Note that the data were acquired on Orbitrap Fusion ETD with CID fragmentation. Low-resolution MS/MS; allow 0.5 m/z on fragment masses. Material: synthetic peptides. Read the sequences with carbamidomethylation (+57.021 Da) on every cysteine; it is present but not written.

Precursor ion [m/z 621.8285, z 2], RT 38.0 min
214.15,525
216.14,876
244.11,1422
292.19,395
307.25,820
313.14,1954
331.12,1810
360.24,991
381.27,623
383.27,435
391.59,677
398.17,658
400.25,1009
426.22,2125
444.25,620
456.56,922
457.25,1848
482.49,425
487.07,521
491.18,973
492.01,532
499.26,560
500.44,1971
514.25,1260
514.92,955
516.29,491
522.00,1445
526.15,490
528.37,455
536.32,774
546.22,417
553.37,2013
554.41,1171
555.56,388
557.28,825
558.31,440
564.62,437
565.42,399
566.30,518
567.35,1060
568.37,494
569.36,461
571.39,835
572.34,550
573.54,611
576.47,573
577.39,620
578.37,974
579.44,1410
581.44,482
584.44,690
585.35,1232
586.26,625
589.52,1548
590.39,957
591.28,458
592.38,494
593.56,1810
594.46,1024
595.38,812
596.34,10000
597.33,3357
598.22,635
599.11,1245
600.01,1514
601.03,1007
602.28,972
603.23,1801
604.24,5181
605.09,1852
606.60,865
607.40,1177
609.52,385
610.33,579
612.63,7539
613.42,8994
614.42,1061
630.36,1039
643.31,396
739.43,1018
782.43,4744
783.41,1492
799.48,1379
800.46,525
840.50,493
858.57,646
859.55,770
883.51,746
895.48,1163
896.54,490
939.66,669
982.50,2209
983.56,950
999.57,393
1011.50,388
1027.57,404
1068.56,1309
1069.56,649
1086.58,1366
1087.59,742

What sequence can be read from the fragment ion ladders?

Converting the precursor at m/z 621.8285 (2+) to neutral mass gives 1241.642 Da.

For the y series, read from the C-terminus and start from water plus a proton (19.018):
y? 360.24: +341.22 = an unassigned stretch
y? 516.29: +156.05 = R
y? 613.42: +97.13 = P
y? 799.48: +186.06 = W
y? 999.57: +200.09 = perhaps A + E, or L/I + S, or T + V (order unknown)
Last y ion to whole peptide (MH+): 243.08 = perhaps D + K/Q, or E + N, or G + W, or R + S (order unknown)

b series, N-terminal end first, starting from the mass of a proton (1.007):
b2 244.11: +243.10 = perhaps D + K/Q, or E + N, or G + W, or R + S (order unknown)
b3 331.12: +87.01 = S
b4 444.25: +113.13 = L/I
b5 630.36: +186.11 = W
b7 883.51: +253.15 = perhaps P + R (order unknown)
b8 1011.50: +127.99 = K/Q
b9 1068.56: +57.06 = G
Step from the last b ion to MH+ less water: 156.08 = R

These singly charged ions give only part of the sequence: <gap 243.10>SLWPR(K/Q)GR. L stands for leucine or isoleucine, which have the same mass.

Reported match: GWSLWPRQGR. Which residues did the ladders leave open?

243.10 = GW (calculated 243.101)
Calculated mass 1241.642 Da; observed 1241.642 Da.

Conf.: confident, 99%
Peaks accounted for: y2-18 214.15; a2 216.14; b2 244.11; y5^2 307.25; b3-18 313.14; b3 331.12; y3 360.24; y6^2 400.25; b4-18 426.22; b4 444.25; y4-17 499.26; y8^2 500.44; y4 516.29; y9^2 593.56; y5-17 596.34; y5-17 iso1 597.33; a5 602.28; precursor-18^2 612.63; y5 613.42; y5 iso1 614.42; b5 630.36; y6-17 782.43; y6-17 iso1 783.41; y6 799.48; y6 iso1 800.46; b7 883.51; y7-17 895.48; y7-17 iso1 896.54; y8-17 982.50; y8-17 iso1 983.56; y8 999.57; b8 1011.50; b9 1068.56; b9 iso1 1069.56